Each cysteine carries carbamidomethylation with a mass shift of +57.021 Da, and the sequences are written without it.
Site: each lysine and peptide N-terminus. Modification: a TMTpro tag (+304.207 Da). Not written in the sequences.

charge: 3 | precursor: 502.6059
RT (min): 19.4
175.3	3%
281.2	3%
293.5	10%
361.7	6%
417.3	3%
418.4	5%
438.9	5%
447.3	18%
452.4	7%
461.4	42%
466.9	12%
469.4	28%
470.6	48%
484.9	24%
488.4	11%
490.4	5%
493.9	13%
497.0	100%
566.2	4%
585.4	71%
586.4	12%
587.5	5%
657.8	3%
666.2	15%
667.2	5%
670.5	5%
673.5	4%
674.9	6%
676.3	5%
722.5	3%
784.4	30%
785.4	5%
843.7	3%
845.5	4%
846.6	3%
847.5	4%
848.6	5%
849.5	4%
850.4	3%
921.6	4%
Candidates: {"TTYNHPLAER": "almost certain"}
Modifications: only the fixed ones; Formula: C60[13C]7H105N17[15N]2O20; Calculated monoisotopic mass: 1504.7959 Da; Precursor error: -0.0 ppm; Explained intensity: 57%; Bonds covered: 5 of 9; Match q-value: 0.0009; Protein match: Protein CLEC16A (CLEC16A, Q2KHT3); Species: Homo sapiens; Neutral mass: 1504.796 Da
Assigned peaks: 497.0 parent-H2O 3+ | 585.4 y5 | 461.4 b5 2+ | 784.4 b4 | 666.2 b9 2+ | 586.4 y5 iso1 | 488.4 y4 | 293.5 y5 2+ | 785.4 b4 iso1 | 670.5 b3 | 921.6 b5 | 722.5 y6 | 175.3 y1

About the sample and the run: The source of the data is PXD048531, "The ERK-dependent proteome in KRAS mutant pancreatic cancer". The sample was obtained from Homo sapiens. Conditions of this sample: material: cultured cells; health: pancreatic ductal adenocarcinoma (KRAS mutant); extract: total peptides (global proteome); multiplexed conditions: SCH772984 1 uM vs vehicle (DMSO), 1 h and 24 h; fraction: 15. Protease used: trypsin. The peptide ions were fragmented by CID; the mass spectrometer was Orbitrap Fusion Lumos. Fragment m/z values are accurate only to about 0.5.